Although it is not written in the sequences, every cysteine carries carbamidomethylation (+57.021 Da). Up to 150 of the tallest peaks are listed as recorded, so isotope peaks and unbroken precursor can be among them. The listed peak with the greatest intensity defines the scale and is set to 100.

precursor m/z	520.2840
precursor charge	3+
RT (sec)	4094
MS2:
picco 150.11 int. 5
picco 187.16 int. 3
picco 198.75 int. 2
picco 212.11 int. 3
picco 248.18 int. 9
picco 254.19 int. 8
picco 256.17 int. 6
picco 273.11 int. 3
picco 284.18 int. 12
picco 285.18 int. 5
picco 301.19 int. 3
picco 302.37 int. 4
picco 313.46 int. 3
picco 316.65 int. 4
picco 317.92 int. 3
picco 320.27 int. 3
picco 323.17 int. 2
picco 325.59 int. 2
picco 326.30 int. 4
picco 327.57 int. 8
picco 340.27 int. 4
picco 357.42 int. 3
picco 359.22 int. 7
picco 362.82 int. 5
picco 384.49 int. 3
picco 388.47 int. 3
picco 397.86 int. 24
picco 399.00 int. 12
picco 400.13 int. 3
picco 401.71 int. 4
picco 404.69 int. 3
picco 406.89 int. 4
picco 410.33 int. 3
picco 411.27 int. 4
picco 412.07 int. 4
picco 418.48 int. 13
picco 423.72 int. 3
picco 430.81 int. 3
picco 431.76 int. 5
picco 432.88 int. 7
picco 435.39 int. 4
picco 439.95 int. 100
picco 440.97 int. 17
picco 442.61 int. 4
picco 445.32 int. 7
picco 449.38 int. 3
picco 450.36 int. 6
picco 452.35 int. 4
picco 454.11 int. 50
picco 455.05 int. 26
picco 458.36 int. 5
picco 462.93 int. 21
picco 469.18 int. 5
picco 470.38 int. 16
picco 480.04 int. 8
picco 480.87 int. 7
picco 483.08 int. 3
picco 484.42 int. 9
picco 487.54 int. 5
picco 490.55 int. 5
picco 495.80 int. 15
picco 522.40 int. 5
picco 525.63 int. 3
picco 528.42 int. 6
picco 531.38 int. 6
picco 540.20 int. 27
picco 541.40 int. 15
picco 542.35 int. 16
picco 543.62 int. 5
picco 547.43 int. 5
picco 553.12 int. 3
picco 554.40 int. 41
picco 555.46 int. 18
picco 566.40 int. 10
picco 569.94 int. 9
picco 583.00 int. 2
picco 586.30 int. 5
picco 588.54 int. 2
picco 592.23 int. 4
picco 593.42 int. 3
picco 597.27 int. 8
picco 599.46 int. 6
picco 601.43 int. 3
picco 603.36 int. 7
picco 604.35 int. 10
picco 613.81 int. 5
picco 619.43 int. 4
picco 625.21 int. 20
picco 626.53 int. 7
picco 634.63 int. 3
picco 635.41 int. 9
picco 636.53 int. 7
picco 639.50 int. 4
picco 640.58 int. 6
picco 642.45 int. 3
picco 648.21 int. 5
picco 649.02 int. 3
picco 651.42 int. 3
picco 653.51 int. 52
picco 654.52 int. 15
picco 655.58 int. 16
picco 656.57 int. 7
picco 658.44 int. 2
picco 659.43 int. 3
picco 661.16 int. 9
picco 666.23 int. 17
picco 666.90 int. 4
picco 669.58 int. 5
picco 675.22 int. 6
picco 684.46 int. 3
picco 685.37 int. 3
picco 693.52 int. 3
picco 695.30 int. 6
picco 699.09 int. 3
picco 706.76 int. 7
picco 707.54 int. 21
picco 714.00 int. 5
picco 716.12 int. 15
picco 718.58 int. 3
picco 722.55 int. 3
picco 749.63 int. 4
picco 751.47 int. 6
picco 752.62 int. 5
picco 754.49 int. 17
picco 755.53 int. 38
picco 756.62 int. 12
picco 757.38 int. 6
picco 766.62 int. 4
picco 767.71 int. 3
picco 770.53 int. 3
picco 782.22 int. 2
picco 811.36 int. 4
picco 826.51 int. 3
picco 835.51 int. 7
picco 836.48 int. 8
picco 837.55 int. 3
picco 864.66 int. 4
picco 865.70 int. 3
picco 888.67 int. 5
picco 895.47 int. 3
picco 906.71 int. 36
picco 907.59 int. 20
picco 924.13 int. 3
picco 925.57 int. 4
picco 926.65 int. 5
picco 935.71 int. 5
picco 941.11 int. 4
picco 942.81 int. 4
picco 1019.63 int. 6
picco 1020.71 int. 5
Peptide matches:
* RPWNVAS[Dehydrated]LIYETK [about even, 40%]
* RPWNVASLIYE[Dehydrated]TK [less likely, 20%]
Measured neutral mass: 1557.830 Da
Annotated peaks for the first candidate:
- y2+, 248.18
- y7++, 418.48
- y8++ or b8++, 454.11
- y4+, 540.20
- b4+, 554.40
- b4+ iso1, 555.46
- b5-H2O+ or y5-H2O+, 635.41
- y5+ or b5+, 653.51
- y6+, 766.62
- y7+, 835.51
- y8+ or b8+, 906.71
- b9+, 1019.63
- b9+ iso1, 1020.71

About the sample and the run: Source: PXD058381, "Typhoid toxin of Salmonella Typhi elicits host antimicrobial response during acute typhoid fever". Taxonomy: Homo sapiens. Recorded for this sample: material: blood plasma, immunodepleted of 14 abundant proteins. Protease used: trypsin. Instrument and fragmentation method: LTQ Orbitrap Elite, CID. Low-resolution MS/MS; allow 0.5 m/z on fragment masses.